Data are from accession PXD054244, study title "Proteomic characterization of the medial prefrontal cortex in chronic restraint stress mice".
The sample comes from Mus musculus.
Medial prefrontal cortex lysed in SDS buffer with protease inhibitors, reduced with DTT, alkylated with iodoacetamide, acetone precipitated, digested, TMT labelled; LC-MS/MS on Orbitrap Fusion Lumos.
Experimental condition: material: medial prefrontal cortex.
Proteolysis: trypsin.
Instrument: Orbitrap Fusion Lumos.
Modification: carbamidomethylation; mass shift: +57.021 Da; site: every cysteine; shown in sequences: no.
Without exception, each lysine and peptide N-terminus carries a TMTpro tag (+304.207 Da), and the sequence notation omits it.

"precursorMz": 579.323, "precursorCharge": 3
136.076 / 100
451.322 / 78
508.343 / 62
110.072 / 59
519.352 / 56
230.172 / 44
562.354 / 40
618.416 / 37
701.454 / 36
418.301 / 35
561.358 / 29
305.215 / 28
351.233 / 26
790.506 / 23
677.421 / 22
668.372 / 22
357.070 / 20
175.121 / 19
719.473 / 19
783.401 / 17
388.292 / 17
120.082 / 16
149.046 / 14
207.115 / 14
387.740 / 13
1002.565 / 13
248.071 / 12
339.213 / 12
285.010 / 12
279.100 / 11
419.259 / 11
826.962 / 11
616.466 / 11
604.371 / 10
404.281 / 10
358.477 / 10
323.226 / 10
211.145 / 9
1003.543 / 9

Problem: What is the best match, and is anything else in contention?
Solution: LTVTAYDCGK
Est. probability: 99%

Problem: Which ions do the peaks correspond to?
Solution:
* 136.076 = imm(Y)
* 279.100 = YD internal
* 305.215 = whole tag
* 418.301 = b1
* 451.322 = y1
* 508.343 = y2
* 519.352 = b2
* 618.416 = b3
* 668.372 = y3
* 701.454 = b4-H2O
* 719.473 = b4
* 783.401 = y4
* 790.506 = b5

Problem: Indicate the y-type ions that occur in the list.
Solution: y1, y2, y3 and y4.